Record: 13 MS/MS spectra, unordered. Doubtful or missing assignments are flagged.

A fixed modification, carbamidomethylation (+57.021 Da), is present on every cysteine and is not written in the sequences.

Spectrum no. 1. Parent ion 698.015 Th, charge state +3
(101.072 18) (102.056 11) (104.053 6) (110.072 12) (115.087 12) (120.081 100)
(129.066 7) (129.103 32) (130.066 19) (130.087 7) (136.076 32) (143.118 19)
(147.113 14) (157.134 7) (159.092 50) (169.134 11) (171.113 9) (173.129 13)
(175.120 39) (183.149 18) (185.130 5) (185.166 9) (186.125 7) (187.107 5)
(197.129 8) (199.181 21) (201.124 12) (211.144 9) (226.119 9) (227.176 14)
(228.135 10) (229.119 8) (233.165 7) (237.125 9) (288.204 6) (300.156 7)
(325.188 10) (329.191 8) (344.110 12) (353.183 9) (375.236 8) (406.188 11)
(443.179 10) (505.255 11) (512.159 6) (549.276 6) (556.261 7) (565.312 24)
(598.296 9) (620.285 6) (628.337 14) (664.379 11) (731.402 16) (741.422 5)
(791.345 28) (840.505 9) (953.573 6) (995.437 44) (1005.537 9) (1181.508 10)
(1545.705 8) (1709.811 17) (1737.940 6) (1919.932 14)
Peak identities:
y1 +R	175.120
y3 +AC	406.188
y4 +V	505.255
y5 +D	620.285
y7 +GN	791.345
y9 +GF	995.437
y10 +W	1181.508
b2 +IL	227.176
a2	199.181
Q immonium	101.072
F immonium	120.081
W immonium	159.092
Putative peptide: ILLDGSQALWGFGNDVACR
Reliability: probable
Backbone bonds with an ion: 8 of 18; Protein's organism: Trypanosoma brucei; Measured neutral mass: 2091.023 Da

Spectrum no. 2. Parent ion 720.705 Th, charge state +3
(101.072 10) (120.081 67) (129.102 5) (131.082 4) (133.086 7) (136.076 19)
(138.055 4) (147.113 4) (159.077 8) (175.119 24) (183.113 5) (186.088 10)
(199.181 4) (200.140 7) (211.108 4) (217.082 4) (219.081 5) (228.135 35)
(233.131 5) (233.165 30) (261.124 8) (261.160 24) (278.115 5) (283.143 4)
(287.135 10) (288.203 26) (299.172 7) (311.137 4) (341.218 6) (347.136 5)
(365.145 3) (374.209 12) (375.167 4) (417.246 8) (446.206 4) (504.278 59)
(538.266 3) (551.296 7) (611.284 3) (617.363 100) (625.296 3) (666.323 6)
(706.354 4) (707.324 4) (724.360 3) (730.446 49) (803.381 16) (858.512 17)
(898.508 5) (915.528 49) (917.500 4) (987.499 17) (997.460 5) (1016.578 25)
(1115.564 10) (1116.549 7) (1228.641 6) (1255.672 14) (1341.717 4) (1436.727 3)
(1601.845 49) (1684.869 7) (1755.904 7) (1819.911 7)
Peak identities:
y1 +R	175.119
y2 +I	288.203
y3 +E	417.246
y4 +S	504.278
y5 +L	617.363
y6 +I	730.446
y7 +Q	858.512
y8 +G	915.528
y9 +T	1016.578
y13	1436.727
b2 +IF	261.160
b4 +YN	538.266
b5 +S	625.296
b9	997.460
y8-NH3	898.508
b6-H2O	706.354
a2	233.165
internal-TG-CO	131.082
internal-TG	159.077
internal-GQ	186.088
internal-TD	217.082
internal-YN	278.115
internal-FY-CO	283.143
internal-TGQ	287.135
internal-GQI	299.172
internal-FY	311.137
internal-YNS-H2O	347.136
internal-YNS	365.145
Q immonium	101.072
F immonium	120.081
Y immonium	136.076
Putative peptide: IFYNSVTDGFTGQILSEIR
Reliability: secure
Backbone bonds with an ion: 14 of 18; Protein's organism: Trypanosoma brucei; Measured neutral mass: 2159.093 Da

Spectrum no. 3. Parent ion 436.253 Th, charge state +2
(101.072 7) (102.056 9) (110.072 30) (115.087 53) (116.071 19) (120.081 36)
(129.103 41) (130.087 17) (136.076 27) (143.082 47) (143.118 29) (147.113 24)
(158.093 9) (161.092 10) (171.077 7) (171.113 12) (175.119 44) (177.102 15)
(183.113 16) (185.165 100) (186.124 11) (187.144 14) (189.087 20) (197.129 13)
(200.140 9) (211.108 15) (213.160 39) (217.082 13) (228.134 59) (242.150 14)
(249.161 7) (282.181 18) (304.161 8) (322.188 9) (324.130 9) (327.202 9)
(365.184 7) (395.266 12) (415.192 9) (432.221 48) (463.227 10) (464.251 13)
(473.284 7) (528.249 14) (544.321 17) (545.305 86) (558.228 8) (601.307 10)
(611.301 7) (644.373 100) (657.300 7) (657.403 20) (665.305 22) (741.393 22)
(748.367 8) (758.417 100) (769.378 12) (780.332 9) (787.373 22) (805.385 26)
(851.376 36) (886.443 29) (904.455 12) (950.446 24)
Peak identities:
y1 +R	175.119
y2 +E	304.161
y3 +Q	432.221
y4 +I	545.305
y5 +V	644.373
y6 +N	758.417
b2 +IN	228.134
b3 +V	327.202
y1-NH3	158.093
y3-NH3	415.192
y6-NH3	741.393
b2-NH3	211.108
a2	200.140
Q immonium	101.072
E immonium	102.056
Putative peptide: INVIQER
Reliability: favoured
Next best: LNVLQER (outside chance)
Measured neutral mass: 870.491 Da

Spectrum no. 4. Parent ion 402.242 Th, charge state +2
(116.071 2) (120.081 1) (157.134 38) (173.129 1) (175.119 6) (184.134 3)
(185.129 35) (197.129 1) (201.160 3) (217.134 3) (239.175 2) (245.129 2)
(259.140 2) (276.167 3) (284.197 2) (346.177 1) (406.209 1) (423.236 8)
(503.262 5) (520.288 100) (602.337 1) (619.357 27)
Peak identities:
y1 +R	175.119
y2 +T	276.167
y3 +F	423.236
y4 +P	520.288
y5 +V	619.357
b2 +AI	185.129
b3 +V	284.197
y2-NH3	259.140
y3-NH3	406.209
y4-NH3	503.262
y5-NH3	602.337
a2	157.134
internal-VP	197.129
internal-PF-CO	217.134
internal-PF	245.129
internal-PFT	346.177
F immonium	120.081
Putative peptide: AIVPFTR
Reliability: secure
Backbone bonds with an ion: 5 of 6; Protein's organism: Trypanosoma brucei; Measured neutral mass: 802.469 Da

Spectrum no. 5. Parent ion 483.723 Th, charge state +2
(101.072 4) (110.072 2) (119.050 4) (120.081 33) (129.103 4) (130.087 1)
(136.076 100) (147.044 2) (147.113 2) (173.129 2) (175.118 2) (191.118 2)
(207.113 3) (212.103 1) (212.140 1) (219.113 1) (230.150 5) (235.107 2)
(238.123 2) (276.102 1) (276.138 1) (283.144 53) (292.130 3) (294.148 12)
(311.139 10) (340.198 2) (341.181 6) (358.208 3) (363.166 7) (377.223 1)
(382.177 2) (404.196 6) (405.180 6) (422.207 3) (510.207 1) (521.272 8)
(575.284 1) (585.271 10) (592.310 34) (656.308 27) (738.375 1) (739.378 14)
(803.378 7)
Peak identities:
y1 +K	147.113
y2 +M[Oxidation]	294.148
y3 +Q	422.207
y4 +Y	585.271
y5 +A	656.308
y6 +F	803.378
b2 +YF	311.139
b3 +A	382.177
y1-H2O	129.103
y1-NH3	130.087
y2-CH4SO	230.150
y2-H2O	276.138
y3-CH4SO	358.208
y3-H2O	404.196
y3-NH3	405.180
y4-CH4SO	521.272
y5-CH4SO	592.310
y6-CH4SO	739.378
a2	283.144
internal-FA-CO	191.118
internal-AY-CO	207.113
internal-FA	219.113
internal-AY	235.107
internal-QM[Oxidation]	276.102
internal-YQ	292.130
internal-AYQ	363.166
Q immonium	101.072
F immonium	120.081
Y immonium	136.076
Putative peptide: YFAYQM[Oxidation]K
Reliability: secure
Backbone bonds with an ion: 6 of 6; Protein's organism: Trypanosoma brucei; Measured neutral mass: 965.431 Da

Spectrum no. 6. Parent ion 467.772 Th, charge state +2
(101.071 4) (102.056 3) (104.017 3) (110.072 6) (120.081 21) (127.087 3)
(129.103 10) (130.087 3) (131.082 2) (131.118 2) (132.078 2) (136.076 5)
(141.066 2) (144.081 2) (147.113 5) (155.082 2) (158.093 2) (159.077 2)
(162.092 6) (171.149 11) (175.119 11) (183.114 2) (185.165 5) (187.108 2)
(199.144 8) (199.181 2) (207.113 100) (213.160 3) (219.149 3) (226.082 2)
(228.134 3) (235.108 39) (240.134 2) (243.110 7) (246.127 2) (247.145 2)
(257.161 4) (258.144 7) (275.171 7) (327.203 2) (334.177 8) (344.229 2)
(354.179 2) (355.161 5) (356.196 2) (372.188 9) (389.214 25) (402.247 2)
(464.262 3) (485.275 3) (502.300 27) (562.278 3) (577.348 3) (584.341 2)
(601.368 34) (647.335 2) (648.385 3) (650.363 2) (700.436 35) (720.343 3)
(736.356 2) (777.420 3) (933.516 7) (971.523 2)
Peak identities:
y1 +K	147.113
y2 +Q	275.171
y3 +N	389.214
y4 +I	502.300
y5 +V	601.368
y6 +V	700.436
b2 +SF	235.108
b3 +V	334.177
y1-H2O	129.103
y1-NH3	130.087
y2-H2O	257.161
y2-NH3	258.144
y3-NH3	372.188
y4-NH3	485.275
y5-NH3	584.341
a2	207.113
internal-VV-CO	171.149
internal-VI-CO	185.165
internal-VV	199.144
internal-VI	213.160
internal-FV-CO	219.149
internal-IN	228.134
internal-NQ	243.110
internal-FV	247.145
internal-VIN	327.203
Q immonium	101.071
F immonium	120.081
Putative peptide: SFVVINQK
Reliability: secure
Backbone bonds with an ion: 6 of 7; Protein's organism: Trypanosoma brucei; Measured neutral mass: 933.529 Da

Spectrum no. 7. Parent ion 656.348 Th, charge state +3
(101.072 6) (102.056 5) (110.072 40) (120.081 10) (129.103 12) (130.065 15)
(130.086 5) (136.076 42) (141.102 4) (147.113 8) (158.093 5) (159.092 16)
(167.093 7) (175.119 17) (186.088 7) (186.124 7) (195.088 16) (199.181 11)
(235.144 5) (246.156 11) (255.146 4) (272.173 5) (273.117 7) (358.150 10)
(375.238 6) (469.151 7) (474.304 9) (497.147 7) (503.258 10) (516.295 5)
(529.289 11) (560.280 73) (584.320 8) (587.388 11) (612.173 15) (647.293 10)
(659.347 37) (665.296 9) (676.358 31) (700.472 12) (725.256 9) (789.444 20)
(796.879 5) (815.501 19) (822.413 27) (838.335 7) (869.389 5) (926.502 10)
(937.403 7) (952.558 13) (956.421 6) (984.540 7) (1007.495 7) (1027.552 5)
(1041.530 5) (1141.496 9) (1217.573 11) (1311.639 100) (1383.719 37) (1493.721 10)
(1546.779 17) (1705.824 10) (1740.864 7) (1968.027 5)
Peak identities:
y1 +R	175.119
y2 +P	272.173
y4 +WA	529.289
y5 +F	676.358
y6 +L	789.444
y7 +H	926.502
y8 +T	1027.552
y12	1383.719
y13 +Y	1546.779
y15 +GH	1740.864
b5	584.320
b10	1041.530
y1-NH3	158.093
y2-NH3	255.146
a2	199.181
internal-GHY	358.150
H immonium	110.072
F immonium	120.081
Y immonium	136.076
W immonium	159.092
Putative peptide: LIGHYPTSATHLFWAPR
Reliability: secure
Backbone bonds with an ion: 10 of 16; Protein's organism: Trypanosoma brucei; Measured neutral mass: 1966.022 Da

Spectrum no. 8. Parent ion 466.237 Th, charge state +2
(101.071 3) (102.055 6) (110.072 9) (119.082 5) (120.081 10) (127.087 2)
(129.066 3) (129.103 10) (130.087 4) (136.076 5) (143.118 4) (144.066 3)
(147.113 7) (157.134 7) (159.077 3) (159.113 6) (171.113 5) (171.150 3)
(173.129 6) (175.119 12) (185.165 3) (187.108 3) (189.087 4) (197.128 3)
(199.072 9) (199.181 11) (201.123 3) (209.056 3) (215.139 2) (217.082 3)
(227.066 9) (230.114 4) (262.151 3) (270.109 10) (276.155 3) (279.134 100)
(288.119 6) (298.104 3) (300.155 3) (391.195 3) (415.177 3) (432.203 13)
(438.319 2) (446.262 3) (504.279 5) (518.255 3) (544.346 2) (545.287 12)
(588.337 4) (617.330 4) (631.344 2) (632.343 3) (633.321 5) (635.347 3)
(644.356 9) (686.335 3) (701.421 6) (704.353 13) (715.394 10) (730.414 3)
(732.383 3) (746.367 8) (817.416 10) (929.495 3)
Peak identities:
y1 +R	175.119
y3 +PC	432.203
y4 +I	545.287
y5 +V	644.356
y6 +A	715.394
b2 +DT	217.082
b3 +A	288.119
y3-NH3	415.177
b2-H2O	199.072
b3-H2O	270.109
a2	189.087
Putative peptide: DTAVIPCR
Reliability: secure
Backbone bonds with an ion: 5 of 7; Protein's organism: Trypanosoma brucei; Measured neutral mass: 930.459 Da

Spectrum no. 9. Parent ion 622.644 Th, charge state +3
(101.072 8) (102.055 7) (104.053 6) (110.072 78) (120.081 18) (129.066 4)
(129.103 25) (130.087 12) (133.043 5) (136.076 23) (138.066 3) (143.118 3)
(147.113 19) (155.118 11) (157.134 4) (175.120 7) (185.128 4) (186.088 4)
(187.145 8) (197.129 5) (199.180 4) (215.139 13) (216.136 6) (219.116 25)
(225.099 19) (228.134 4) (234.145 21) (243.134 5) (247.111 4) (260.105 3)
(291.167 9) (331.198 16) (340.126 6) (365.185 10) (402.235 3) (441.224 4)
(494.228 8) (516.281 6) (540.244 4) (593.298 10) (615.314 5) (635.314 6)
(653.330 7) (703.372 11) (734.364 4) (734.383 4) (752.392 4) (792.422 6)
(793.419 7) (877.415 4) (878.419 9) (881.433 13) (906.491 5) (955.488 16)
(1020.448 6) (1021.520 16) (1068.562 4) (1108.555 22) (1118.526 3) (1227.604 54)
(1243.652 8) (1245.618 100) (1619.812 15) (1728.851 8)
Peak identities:
y1 +K	147.113
y2 +S	234.145
y3 +P	331.198
y4 +A	402.235
y5 +N	516.281
y7 +YI	792.422
y8 +Y	955.488
y9 +I	1068.562
y14	1619.812
b2 +M[Oxidation]V	247.111
y1-H2O	129.103
y1-NH3	130.087
y2-H2O	216.136
a2	219.116
Q immonium	101.072
M immonium	104.053
H immonium	110.072
Y immonium	136.076
Putative peptide: M[Oxidation]VANQTHIYYINAPSK
Reliability: secure
Backbone bonds with an ion: 9 of 15; Protein's organism: Trypanosoma brucei; Measured neutral mass: 1864.910 Da

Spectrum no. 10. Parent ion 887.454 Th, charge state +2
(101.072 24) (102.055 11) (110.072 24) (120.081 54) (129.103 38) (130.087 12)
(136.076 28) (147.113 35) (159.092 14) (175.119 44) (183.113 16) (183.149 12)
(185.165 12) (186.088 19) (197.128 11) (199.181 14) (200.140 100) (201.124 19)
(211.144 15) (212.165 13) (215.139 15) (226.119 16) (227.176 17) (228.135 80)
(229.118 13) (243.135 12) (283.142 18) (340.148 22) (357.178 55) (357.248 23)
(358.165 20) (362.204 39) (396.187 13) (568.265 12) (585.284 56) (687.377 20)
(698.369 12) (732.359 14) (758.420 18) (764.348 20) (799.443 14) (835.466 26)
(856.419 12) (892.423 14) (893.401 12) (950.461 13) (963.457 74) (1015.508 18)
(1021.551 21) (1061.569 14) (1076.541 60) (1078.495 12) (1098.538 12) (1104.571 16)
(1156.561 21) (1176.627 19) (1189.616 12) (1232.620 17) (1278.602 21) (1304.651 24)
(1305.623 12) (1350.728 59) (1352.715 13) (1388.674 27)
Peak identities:
y1 +K	147.113
y3 +SQ	362.204
y7	892.423
y8 +A	963.457
y9 +L	1076.541
y10 +I	1189.616
y11 +D	1304.651
b2 +NI	228.135
b3 +E	357.178
b5 +LD	585.284
b6 +I	698.369
y1-H2O	129.103
y1-NH3	130.087
b3-NH3	340.148
b5-NH3	568.265
a2	200.140
internal-IS-H2O	183.113
internal-IL-CO	199.181
internal-IS	201.124
internal-IE-CO	215.139
internal-IL	227.176
internal-LD	229.118
internal-IE	243.135
Q immonium	101.072
E immonium	102.055
Putative peptide: NIELDILAQCEISQK
Reliability: secure
Backbone bonds with an ion: 9 of 14; Protein's organism: Trypanosoma brucei; Measured neutral mass: 1772.893 Da

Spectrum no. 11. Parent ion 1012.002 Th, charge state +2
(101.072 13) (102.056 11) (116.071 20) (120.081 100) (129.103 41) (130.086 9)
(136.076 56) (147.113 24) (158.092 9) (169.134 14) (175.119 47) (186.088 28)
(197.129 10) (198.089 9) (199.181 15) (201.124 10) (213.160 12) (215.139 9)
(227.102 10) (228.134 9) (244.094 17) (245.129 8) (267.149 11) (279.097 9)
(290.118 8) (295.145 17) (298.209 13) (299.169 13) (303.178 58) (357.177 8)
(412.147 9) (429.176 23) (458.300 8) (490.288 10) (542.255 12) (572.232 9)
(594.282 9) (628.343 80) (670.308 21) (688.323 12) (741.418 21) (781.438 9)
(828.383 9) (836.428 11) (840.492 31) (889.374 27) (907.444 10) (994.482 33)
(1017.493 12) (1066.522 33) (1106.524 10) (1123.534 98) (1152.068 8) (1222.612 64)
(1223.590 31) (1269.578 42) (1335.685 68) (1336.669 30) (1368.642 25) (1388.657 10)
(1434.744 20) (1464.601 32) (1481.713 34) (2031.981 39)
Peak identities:
y1 +R	175.119
y8	836.428
y10 +SA	994.482
y11 +E	1123.534
y12 +V	1222.612
y13 +L	1335.685
y14 +V	1434.744
b8	688.323
y1-NH3	158.092
y11-NH3	1106.524
b7-NH3	572.232
b8-H2O	670.308
a3	245.129
E immonium	102.056
F immonium	120.081
Putative peptide: GNTSGTAVLVESAESGAFGIR
Reliability: probable
Backbone bonds with an ion: 7 of 20; Protein's organism: Trypanosoma brucei; Measured neutral mass: 2021.989 Da

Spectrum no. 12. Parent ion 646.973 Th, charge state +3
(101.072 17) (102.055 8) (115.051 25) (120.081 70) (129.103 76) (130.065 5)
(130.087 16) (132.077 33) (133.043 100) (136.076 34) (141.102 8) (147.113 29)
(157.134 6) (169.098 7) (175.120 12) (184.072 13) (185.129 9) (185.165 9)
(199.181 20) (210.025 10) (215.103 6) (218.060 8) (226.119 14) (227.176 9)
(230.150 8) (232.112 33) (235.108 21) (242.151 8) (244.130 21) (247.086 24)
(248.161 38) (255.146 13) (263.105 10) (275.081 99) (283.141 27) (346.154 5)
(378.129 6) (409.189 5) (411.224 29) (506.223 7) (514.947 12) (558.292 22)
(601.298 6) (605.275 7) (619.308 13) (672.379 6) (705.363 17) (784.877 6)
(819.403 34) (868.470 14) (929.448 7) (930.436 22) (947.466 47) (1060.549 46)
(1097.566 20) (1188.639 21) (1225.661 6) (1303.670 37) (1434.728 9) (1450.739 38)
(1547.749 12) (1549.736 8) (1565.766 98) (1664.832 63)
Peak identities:
y1 +K	147.113
y2 +T	248.161
y3 +Y	411.224
y4 +F	558.292
y5 +F	705.363
y6 +N	819.403
y7 +Q	947.466
y8 +I	1060.549
y9 +K	1188.639
y10 +D	1303.670
y11 +F	1450.739
y12 +D	1565.766
y13 +V	1664.832
b2 +GG	115.051
b3 +C	275.081
y1-H2O	129.103
y1-NH3	130.087
y2-H2O	230.150
y7-H2O	929.448
y7-NH3	930.436
y12-H2O	1547.749
a3	247.086
internal-VD	215.103
internal-GC	218.060
internal-DF-CO	235.108
internal-IQ	242.151
internal-DK	244.130
internal-DF	263.105
internal-DFD	378.129
internal-NFF	409.189
internal-DFDK	506.223
Q immonium	101.072
F immonium	120.081
C(cam) immonium	133.043
Y immonium	136.076
Putative peptide: GGCVDFDKIQNFFYTK
Reliability: secure
Backbone bonds with an ion: 14 of 15; Protein's organism: Trypanosoma brucei; Measured neutral mass: 1937.897 Da

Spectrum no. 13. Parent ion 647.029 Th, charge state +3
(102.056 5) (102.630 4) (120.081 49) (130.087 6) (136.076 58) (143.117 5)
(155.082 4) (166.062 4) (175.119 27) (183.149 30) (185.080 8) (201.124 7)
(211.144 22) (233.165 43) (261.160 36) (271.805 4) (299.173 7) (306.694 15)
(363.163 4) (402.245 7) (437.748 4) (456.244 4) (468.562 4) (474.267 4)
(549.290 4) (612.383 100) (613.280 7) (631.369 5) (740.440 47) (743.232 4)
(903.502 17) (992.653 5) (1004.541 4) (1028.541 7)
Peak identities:
y1 +R	175.119
y3 +VQ	402.245
y5 +PI	612.383
y5²⁺	306.694
y7 +GA	740.440
y8 +Y	903.502
b2 +FL	261.160
a2	233.165
internal-LP-CO	183.149
internal-IS	201.124
internal-LP	211.144
F immonium	120.081
Y immonium	136.076
Putative peptide: FLLPISTYTYGAPIVQR
Reliability: probable
Backbone bonds with an ion: 6 of 16; Protein's organism: Trypanosoma brucei; Measured neutral mass: 1938.065 Da

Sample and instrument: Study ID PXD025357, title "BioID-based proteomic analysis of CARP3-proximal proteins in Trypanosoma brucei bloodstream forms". Organism(s): Trypanosoma brucei. The proteins underwent trypsin digestion. MS/MS acquired on Q Exactive. The software merged each recognised isotope cluster into one peak at charge 1.